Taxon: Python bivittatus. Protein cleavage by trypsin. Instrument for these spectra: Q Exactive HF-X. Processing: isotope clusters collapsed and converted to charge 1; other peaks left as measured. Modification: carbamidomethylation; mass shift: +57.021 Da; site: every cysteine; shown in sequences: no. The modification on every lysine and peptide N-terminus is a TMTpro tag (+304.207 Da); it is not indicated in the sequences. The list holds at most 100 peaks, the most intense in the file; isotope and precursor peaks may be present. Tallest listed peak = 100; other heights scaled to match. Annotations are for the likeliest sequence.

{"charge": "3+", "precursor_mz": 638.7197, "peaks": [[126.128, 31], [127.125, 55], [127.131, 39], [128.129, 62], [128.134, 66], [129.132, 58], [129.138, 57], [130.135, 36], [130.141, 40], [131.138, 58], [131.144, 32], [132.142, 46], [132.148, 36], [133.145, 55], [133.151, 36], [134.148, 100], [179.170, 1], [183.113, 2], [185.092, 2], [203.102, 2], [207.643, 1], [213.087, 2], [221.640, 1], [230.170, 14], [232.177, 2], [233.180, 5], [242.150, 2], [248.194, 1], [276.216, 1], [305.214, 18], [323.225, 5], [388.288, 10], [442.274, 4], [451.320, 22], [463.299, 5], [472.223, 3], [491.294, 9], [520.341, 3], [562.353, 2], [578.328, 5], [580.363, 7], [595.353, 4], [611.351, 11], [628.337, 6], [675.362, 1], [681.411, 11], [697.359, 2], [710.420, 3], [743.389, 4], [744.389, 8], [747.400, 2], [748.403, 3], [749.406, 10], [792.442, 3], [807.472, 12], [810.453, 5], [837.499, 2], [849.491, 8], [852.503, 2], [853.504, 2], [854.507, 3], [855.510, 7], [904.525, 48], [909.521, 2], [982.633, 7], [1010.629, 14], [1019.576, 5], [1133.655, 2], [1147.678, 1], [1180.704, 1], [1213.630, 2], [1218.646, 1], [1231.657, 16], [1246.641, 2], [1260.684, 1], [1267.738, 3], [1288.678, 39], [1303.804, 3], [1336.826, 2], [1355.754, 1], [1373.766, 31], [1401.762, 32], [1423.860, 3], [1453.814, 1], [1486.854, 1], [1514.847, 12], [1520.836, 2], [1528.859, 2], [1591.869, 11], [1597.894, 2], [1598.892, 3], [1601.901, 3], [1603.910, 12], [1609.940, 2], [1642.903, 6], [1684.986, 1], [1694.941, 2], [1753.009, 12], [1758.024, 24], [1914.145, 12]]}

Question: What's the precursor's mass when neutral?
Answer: 1913.137 Da, which is the difference m/z − 1.00728 multiplied by 3.

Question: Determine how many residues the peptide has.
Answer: Its length is 8 residues.

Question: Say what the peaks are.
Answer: reporter at 126.128, reporter at 127.125, reporter at 127.131, reporter at 128.129, reporter at 128.134, reporter at 129.132, reporter at 129.138, reporter at 130.135, reporter at 130.141, reporter at 131.138, reporter at 131.144, reporter at 132.142, reporter at 132.148, reporter at 133.145, reporter at 133.151, reporter at 134.148, intact tag at 305.214, y1 at 451.320, a1 at 463.299, b1 at 491.294, b2 at 578.328, y2 at 611.351, y3 at 710.420, y4 at 807.472, y5 at 904.525, a3 at 982.633, b3 at 1010.629, b6 at 1303.804, y6 at 1336.826, y7 at 1423.860, p at 1914.145

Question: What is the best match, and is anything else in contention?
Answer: WSKPPVCK [99%]